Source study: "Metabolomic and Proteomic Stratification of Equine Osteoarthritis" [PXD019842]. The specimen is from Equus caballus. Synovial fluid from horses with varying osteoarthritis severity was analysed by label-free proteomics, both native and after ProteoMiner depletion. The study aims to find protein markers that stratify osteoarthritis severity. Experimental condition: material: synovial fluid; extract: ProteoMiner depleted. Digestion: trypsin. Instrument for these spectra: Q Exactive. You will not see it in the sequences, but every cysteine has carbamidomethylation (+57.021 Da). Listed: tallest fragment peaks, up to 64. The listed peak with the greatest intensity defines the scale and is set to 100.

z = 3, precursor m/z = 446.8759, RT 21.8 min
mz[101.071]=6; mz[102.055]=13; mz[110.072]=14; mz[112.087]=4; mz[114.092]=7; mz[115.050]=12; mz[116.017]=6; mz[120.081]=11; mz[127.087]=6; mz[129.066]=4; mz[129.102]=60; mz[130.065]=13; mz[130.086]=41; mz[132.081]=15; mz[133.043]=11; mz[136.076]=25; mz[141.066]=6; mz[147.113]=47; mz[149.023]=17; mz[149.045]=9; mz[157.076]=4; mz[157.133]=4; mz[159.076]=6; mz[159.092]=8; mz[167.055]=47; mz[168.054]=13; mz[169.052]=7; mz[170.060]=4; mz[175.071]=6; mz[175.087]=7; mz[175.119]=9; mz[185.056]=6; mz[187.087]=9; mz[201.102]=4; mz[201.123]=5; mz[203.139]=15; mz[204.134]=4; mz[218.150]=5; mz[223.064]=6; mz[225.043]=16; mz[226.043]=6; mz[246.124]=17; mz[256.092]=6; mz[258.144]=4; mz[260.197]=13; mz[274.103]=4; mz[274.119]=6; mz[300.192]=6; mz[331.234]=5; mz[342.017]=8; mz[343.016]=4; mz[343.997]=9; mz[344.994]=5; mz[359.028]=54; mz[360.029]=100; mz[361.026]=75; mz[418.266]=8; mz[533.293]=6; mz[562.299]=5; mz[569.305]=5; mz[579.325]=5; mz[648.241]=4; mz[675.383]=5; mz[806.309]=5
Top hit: SWRESCDSALK
Probability: 99%
Monoisotopic mass: 1337.6034 Da
Mass error: +1.8 ppm
Intensity explained: 28%
Backbone bonds with an ion: 6 of 10
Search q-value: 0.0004
Fragment matches: 102.055 is Imm-E; 112.087 is Imm-R-NH3; 129.102 is y1-H2O; 130.086 is y1-NH3; 133.043 is Imm-C(cam); 147.113 is y1; 159.092 is Imm-W; 201.123 is y4-NH3 2+; 246.124 is a2; 258.144 is y5-H2O 2+; 260.197 is y2; 274.119 is b2; 331.234 is y3; 418.266 is y4; 533.293 is y5